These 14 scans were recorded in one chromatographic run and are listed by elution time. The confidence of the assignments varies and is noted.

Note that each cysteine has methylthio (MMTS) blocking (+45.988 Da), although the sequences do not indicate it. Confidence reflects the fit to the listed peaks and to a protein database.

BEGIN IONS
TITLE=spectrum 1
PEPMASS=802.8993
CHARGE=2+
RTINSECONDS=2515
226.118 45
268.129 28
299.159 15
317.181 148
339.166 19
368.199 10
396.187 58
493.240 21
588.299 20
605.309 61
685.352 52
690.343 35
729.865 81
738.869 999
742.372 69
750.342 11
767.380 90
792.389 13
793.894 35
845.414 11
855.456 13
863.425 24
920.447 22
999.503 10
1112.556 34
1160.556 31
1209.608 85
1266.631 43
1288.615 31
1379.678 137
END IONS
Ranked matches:
1) AGPP(ox)GPP(ox)GSIGPP(ox)GTP(ox)GK	likely, 75%
2) another sequence or form	long shot, 25%
Precursor neutral mass: 1603.784 Da
Fragment matches: 226.118: b3 | 268.129: int. GPP(ox) | 317.181: y3 | 339.166: b4 | 396.187: b5 | 493.240: b6 | 588.299: y6 | 605.309: y13 2+ | 685.352: y7 | 690.343: y15 2+ | 729.865: y16-H2O 2+ | 738.869: y16 2+ | 742.372: y8 | 750.342: b9 | 767.380: y17 2+ | 793.894: prec-H2O 2+ | 845.414: b10-H2O | 855.456: y9 | 863.425: b10 | 920.447: b11 | 999.503: y11 | 1112.556: y12 | 1209.608: y13 | 1266.631: y14 | 1288.615: b15 | 1379.678: y15

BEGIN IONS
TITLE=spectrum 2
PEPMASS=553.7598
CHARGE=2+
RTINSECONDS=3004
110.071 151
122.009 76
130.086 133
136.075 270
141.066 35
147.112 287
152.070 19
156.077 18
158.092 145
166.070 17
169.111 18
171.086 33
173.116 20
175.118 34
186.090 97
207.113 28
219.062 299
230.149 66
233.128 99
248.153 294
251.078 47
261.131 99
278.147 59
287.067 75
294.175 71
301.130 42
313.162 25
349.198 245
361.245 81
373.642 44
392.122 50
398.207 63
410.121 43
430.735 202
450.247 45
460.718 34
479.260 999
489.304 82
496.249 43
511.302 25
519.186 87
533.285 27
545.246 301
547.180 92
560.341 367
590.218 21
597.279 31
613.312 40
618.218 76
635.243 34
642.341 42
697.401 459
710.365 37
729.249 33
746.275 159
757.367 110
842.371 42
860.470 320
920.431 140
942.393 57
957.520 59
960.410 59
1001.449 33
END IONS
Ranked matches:
1) NAYDMLHNK with an M+1 precursor	near certain, 99%
Calculated monoisotopic mass: 1104.5022 Da; Matched intensity: 22%; Precursor neutral mass: 1105.505 Da (M+1 peak)
Fragment matches: 110.071: Imm-H | 130.086: y1-NH3 | 136.075: Imm-Y | 147.112: y1 | 158.092: a2 | 186.090: b2 | 313.162: y5-NH3 2+ | 398.207: y3 | 460.718: y7 2+ | 511.302: y4 | 642.341: y5 | 757.367: y6 | 920.431: y7 | 942.393: b8-NH3

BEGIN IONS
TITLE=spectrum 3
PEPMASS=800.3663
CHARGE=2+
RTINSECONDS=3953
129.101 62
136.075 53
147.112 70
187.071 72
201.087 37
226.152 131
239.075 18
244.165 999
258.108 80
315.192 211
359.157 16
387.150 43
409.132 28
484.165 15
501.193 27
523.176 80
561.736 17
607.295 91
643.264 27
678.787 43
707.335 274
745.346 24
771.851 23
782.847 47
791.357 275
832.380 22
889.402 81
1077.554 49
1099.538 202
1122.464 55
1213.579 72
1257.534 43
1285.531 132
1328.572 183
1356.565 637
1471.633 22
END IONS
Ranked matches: no confident match
Precursor neutral mass: 1598.718 Da

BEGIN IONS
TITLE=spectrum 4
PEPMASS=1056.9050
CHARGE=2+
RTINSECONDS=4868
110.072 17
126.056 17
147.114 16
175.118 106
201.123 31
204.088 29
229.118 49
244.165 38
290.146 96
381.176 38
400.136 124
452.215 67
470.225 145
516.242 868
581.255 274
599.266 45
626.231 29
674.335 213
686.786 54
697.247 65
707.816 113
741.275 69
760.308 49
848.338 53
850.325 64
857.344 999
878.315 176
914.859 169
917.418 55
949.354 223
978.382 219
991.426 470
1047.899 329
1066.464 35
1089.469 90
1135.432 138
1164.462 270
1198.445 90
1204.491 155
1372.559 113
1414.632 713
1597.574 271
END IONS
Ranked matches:
1) (+26)-EEDPEDHAWSMEDPEDR	very likely, 85%
2) another sequence or form	long shot, 15%
Calculated monoisotopic mass: 2111.8014 Da; Matched intensity: 61%; Precursor neutral mass: 2111.795 Da
Fragment matches: 110.072: Imm-H | 175.118: y1 | 290.146: y2 | 400.136: b3 | 516.242: y4 | 626.231: b5 | 686.786: y11 2+ | 760.308: y6 | 848.338: y14-H2O 2+ | 850.325: a7 | 857.344: y14 2+ | 878.315: b7 | 914.859: y15 2+ | 949.354: b8 | 978.382: y8 | 1047.899: prec-H2O 2+ | 1135.432: b9 | 1164.462: y9 | 1372.559: y11 | 1597.574: b13

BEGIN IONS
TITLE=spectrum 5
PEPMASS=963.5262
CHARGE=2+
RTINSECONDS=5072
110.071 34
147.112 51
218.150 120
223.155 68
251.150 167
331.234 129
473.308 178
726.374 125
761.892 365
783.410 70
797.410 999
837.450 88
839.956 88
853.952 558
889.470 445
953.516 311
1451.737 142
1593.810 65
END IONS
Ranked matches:
1) HLLAGQRPSAASFDAALAK with an M+2 precursor	very likely, 90%
Calculated monoisotopic mass: 1923.0326 Da; Matched intensity: 96%; Precursor neutral mass: 1925.038 Da (M+2 peak)
Fragment matches: 110.071: Imm-H | 147.112: y1 | 218.150: y2 | 223.155: a2 | 251.150: b2 | 331.234: y3 | 473.308: y5 | 726.374: b14 2+ | 761.892: b15 2+ | 797.410: b16 2+ | 837.450: y17 2+ | 853.952: b17 2+ | 889.470: b18 2+ | 953.516: prec-H2O 2+ | 1451.737: b14 | 1593.810: b16

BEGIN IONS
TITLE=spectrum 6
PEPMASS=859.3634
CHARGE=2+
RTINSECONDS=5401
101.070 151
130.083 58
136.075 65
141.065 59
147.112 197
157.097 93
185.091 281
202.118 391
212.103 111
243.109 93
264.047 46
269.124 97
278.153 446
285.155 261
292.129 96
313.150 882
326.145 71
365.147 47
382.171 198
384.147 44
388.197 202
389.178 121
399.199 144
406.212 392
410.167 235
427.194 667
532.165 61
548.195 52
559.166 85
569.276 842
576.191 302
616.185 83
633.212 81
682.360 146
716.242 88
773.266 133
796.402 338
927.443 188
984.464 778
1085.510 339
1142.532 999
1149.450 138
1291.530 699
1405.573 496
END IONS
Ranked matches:
1) (+26)-TGQNCGTGMNIYQMK	likely, 80%
2) another sequence or form	long shot, 20%
Precursor neutral mass: 1716.712 Da
Fragment matches: 101.070: Imm-Q | 136.075: Imm-Y | 147.112: y1 | 157.097: a2 | 185.091: b2 | 243.109: int. QN | 264.047: int. NC | 278.153: y2 | 285.155: a3 | 292.129: int. YQ | 313.150: b3 | 399.199: a4 | 406.212: y3 | 410.167: b4-NH3 | 427.194: b4 | 548.195: a5 | 559.166: b5-NH3 | 569.276: y4 | 576.191: b5 | 616.185: b6-NH3 | 633.212: b6 | 682.360: y5 | 716.242: b7-H2O | 773.266: b8-H2O | 796.402: y6 | 927.443: y7 | 984.464: y8 | 1085.510: y9 | 1142.532: y10 | 1149.450: b11 | 1291.530: y11 | 1405.573: y12

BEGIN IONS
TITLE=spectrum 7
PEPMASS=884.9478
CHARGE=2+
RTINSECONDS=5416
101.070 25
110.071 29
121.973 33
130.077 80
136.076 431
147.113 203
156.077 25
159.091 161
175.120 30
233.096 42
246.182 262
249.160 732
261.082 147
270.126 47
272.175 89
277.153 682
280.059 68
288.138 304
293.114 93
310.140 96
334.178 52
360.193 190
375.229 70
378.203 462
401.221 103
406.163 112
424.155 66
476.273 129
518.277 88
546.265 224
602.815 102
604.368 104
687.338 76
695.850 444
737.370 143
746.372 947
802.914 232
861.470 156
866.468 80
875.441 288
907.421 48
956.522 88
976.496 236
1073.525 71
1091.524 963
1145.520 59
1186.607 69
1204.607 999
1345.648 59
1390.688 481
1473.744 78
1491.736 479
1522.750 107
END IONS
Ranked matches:
1) YLTWLDDEQKTEVK with an M+1 precursor	near certain, 99%
Calculated monoisotopic mass: 1766.8727 Da; Matched intensity: 82%; Precursor neutral mass: 1767.881 Da (M+1 peak)
Fragment matches: 101.070: Imm-Q | 136.076: Imm-Y | 147.113: y1 | 159.091: Imm-W | 246.182: y2 | 249.160: a2 | 277.153: b2 | 360.193: b3-H2O | 375.229: y3 | 378.203: b3 | 401.221: int. LTW | 476.273: y4 | 546.265: y9 2+ | 604.368: y5 | 687.338: y11-NH3 2+ | 695.850: y11 2+ | 737.370: y12-H2O 2+ | 746.372: y12 2+ | 802.914: y13 2+ | 861.470: y7 | 875.441: prec-H2O 2+ | 907.421: b7 | 976.496: y8 | 1091.524: y9 | 1186.607: y10-H2O | 1204.607: y10 | 1390.688: y11 | 1491.736: y12

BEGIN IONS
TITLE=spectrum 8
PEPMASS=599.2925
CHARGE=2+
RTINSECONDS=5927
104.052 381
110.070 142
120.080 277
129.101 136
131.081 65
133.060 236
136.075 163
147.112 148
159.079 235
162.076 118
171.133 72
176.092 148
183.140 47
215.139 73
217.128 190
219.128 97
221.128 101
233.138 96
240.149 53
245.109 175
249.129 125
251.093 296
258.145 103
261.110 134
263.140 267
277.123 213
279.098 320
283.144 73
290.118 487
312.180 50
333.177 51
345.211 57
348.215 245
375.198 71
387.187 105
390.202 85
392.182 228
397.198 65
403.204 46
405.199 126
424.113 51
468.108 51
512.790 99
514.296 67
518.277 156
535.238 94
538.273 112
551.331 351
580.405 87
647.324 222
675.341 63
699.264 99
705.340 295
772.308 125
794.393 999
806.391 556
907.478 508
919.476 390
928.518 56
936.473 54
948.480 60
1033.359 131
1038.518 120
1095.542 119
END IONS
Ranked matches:
1) TGMIFEIEEK with an M+1 precursor	very likely, 90%
Calculated monoisotopic mass: 1195.5795 Da; Matched intensity: 39%; Precursor neutral mass: 1196.570 Da (M+1 peak)
Fragment matches: 104.052: Imm-M | 120.080: Imm-F | 129.101: y1-H2O | 131.081: a2 | 147.112: y1 | 159.079: b2 | 258.145: y2-H2O | 290.118: b3 | 387.187: y3-H2O | 390.202: int. IFE | 403.204: b4 | 405.199: y3 | 518.277: y4 | 647.324: y5 | 794.393: y6 | 907.478: y7 | 1038.518: y8 | 1095.542: y9

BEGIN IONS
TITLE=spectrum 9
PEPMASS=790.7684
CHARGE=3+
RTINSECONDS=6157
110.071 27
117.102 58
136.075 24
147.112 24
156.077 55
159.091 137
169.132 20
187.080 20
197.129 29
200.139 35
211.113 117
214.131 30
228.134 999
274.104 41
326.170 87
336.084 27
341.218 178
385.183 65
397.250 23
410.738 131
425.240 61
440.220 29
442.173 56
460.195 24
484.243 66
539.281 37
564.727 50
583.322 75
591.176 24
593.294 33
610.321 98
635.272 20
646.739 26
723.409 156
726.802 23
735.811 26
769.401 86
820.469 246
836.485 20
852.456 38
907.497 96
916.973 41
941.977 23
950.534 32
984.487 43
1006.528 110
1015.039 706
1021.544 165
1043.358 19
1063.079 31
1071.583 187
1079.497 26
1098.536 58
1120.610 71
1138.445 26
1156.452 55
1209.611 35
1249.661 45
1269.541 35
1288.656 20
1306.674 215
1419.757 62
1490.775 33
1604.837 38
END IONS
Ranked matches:
1) VQIPVEVNAIGEVNSPPAASHLK with an M+1 precursor	near certain, 99%
Calculated monoisotopic mass: 2368.2751 Da; Matched intensity: 73%; Precursor neutral mass: 2369.283 Da (M+1 peak)
Fragment matches: 110.071: Imm-H | 147.112: y1 | 169.132: int. PV-CO | 197.129: int. PV | 200.139: a2 | 228.134: b2 | 326.170: int. PVE | 341.218: b3 | 397.250: y3 | 410.738: y8 2+ | 425.240: int. PVEV | 539.281: int. PVEVN | 610.321: int. PVEVNA | 723.409: y7 | 820.469: y8 | 852.456: y17 2+ | 907.497: y9 | 916.973: y18 2+ | 950.534: b9 | 1006.528: y20-NH3 2+ | 1015.039: y20 2+ | 1021.544: y10 | 1063.079: y21-NH3 2+ | 1071.583: y21 2+ | 1120.610: y11 | 1249.661: b12 | 1288.656: y13-H2O | 1306.674: y13 | 1419.757: y14 | 1604.837: y16

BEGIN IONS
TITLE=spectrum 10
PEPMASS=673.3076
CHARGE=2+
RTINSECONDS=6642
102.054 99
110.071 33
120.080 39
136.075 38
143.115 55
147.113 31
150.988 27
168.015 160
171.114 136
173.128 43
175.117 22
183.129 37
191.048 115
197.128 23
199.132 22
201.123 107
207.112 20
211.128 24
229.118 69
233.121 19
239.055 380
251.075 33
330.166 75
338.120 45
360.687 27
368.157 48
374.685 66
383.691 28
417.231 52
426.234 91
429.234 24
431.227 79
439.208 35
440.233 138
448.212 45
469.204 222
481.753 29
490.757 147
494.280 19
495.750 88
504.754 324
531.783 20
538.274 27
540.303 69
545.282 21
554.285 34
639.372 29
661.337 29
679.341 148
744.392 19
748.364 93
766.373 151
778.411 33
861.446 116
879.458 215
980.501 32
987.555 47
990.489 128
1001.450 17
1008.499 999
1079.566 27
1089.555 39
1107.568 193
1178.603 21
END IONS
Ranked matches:
1) TEHTPISLEVAC	near certain, 99%
Calculated monoisotopic mass: 1344.6054 Da; Matched intensity: 80%; Precursor neutral mass: 1344.601 Da
Fragment matches: 102.054: Imm-E | 110.071: Imm-H | 168.015: y1 | 171.114: int. VA | 173.128: int. IS-CO | 201.123: int. IS | 229.118: int. EV | 239.055: y2 | 330.166: int. SLE | 338.120: y3 | 368.157: b3 | 374.685: b7-H2O 2+ | 383.691: b7 2+ | 429.234: int. SLEV | 431.227: b8-H2O 2+ | 440.233: b8 2+ | 469.204: b4 | 495.750: b9-H2O 2+ | 504.754: b9 2+ | 540.303: int. PISLE | 545.282: b10-H2O 2+ | 554.285: b10 2+ | 639.372: int. PISLEV | 661.337: b6-H2O | 679.341: b6 | 748.364: b7-H2O | 766.373: b7 | 861.446: b8-H2O | 879.458: b8 | 980.501: a9 | 990.489: b9-H2O | 1008.499: b9 | 1089.555: b10-H2O | 1107.568: b10 | 1178.603: b11

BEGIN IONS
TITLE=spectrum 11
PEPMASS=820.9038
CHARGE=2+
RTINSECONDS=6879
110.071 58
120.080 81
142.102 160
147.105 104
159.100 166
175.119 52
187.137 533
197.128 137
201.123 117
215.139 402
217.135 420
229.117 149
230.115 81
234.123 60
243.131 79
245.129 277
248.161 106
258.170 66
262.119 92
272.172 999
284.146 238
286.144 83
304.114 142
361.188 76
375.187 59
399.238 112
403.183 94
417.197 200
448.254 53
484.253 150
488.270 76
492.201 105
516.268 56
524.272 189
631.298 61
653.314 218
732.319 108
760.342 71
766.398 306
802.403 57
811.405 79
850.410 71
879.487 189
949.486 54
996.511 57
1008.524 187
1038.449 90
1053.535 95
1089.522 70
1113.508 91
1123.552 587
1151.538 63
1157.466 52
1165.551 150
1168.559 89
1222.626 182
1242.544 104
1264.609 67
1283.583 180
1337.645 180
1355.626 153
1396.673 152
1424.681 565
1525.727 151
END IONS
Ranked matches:
1) ITSDVDEIIEFETK with an M+2 precursor	very likely, 90%
Calculated monoisotopic mass: 1637.8036 Da; Matched intensity: 41%; Precursor neutral mass: 1639.793 Da (M+2 peak)
Fragment matches: 120.080: Imm-F | 197.128: b2-H2O | 215.139: b2 | 248.161: y2 | 304.114: int. TSD | 403.183: int. TSDV | 417.197: b4 | 488.270: a5 | 516.268: b5 | 524.272: y4 | 631.298: b6 | 653.314: y5 | 760.342: b7 | 766.398: y6 | 879.487: y7 | 1008.524: y8 | 1123.552: y9 | 1222.626: y10 | 1337.645: y11 | 1424.681: y12 | 1525.727: y13

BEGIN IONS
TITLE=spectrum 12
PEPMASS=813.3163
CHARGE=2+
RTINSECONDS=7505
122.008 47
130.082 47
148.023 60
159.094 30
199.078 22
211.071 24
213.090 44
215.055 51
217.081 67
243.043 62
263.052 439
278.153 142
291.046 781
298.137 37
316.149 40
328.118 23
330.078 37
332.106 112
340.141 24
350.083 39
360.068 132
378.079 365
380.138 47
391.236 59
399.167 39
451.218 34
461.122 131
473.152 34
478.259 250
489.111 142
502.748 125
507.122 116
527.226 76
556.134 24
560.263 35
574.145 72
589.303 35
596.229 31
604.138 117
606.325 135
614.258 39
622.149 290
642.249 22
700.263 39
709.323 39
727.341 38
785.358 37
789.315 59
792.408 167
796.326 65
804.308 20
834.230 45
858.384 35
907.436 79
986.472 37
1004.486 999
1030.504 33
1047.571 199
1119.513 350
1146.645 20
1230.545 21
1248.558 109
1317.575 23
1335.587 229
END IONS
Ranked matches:
1) (+26)-CDSEDPDWQSLMK	very likely, 90%
Calculated monoisotopic mass: 1624.6208 Da; Matched intensity: 76%; Precursor neutral mass: 1624.618 Da
Fragment matches: 148.023: a1 | 159.094: Imm-W | 217.081: int. SE | 263.052: a2 | 278.153: y2 | 291.046: b2 | 350.083: a3 | 360.068: b3-H2O | 378.079: b3 | 391.236: y3 | 399.167: int. PDW | 489.111: b4-H2O | 502.748: y8 2+ | 507.122: b4 | 527.226: int. PDWQ | 560.263: y9 2+ | 589.303: y5-NH3 | 604.138: b5-H2O | 606.325: y5 | 614.258: int. PDWQS | 622.149: b5 | 727.341: int. PDWQSL | 792.408: y6 | 804.308: prec-H2O 2+ | 834.230: b7 | 907.436: y7 | 986.472: y8-H2O | 1004.486: y8 | 1119.513: y9 | 1230.545: y10-H2O | 1248.558: y10 | 1317.575: y11-H2O | 1335.587: y11

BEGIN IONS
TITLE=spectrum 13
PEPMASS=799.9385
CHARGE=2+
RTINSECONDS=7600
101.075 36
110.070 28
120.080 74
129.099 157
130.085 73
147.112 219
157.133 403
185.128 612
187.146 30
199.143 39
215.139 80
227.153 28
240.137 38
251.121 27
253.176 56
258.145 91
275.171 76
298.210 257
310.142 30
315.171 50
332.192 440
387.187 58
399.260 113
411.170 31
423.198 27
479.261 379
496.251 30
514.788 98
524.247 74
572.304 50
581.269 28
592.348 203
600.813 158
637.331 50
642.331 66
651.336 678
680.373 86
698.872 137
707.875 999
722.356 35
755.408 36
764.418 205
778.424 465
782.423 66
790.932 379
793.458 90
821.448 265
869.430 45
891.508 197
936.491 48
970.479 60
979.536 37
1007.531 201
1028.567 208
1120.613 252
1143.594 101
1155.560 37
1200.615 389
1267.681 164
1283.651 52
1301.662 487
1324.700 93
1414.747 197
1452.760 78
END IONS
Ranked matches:
1) ALLTGDHIWLFGQK	near certain, 99%
Calculated monoisotopic mass: 1597.8617 Da; Matched intensity: 90%; Precursor neutral mass: 1597.862 Da
Fragment matches: 110.070: Imm-H | 120.080: Imm-F | 130.085: y1-NH3 | 147.112: y1 | 157.133: a2 | 185.128: b2 | 187.146: int. LT-CO | 215.139: int. LT | 258.145: y2-NH3 | 275.171: y2 | 298.210: b3 | 332.192: y3 | 387.187: int. LTGD | 399.260: b4 | 423.198: int. GDHI | 479.261: y4 | 514.788: y8 2+ | 572.304: y9 2+ | 592.348: y5 | 600.813: y10 2+ | 642.331: y11-H2O 2+ | 651.336: y11 2+ | 698.872: y12-H2O 2+ | 707.875: y12 2+ | 755.408: y13-H2O 2+ | 764.418: y13 2+ | 778.424: y6 | 790.932: prec-H2O 2+ | 793.458: a8 | 821.448: b8 | 891.508: y7 | 979.536: a9 | 1007.531: b9 | 1028.567: y8 | 1120.613: b10 | 1143.594: y9 | 1200.615: y10 | 1267.681: b11 | 1283.651: y11-H2O | 1301.662: y11 | 1324.700: b12 | 1414.747: y12 | 1452.760: b13

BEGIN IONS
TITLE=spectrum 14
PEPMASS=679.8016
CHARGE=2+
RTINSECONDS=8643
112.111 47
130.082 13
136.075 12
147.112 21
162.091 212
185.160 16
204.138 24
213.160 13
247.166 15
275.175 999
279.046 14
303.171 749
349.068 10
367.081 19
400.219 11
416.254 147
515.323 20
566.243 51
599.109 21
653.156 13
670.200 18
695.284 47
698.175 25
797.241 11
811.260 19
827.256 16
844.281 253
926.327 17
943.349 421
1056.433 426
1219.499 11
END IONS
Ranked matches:
1) (+26)-LYIVCECNGVK	very likely, 85%
2) another sequence or form	long shot, 15%
Calculated monoisotopic mass: 1357.5903 Da; Matched intensity: 89%; Precursor neutral mass: 1357.589 Da
Fragment matches: 112.111: a1 | 136.075: Imm-Y | 147.112: y1 | 213.160: int. IV | 275.175: a2 | 279.046: int. CE | 303.171: b2 | 400.219: y4-NH3 | 416.254: b3 | 515.323: b4 | 566.243: y5 | 695.284: y6 | 827.256: y7-NH3 | 844.281: y7 | 926.327: y8-NH3 | 943.349: y8 | 1056.433: y9 | 1219.499: y10

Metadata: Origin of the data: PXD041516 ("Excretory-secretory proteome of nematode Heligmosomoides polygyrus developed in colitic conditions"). The sample comes from Heligmosomoides polygyrus bakeri. The study compares the excretory-secretory proteins of Heligmosomoides polygyrus bakeri fourth-stage larvae, males and females, that developed in mice with dextran sulphate sodium-induced colitis or in untreated control mice. Larvae were collected six days after infection, cultured by sex, and their secreted proteins identified by LC-MS/MS. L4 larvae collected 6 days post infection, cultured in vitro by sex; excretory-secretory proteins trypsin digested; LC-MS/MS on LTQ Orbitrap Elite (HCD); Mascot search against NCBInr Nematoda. Conditions of this sample: material: excretory-secretory products; time: L4 stage (6 days post infection). Digest: trypsin. Spectrometer: LTQ Orbitrap Elite.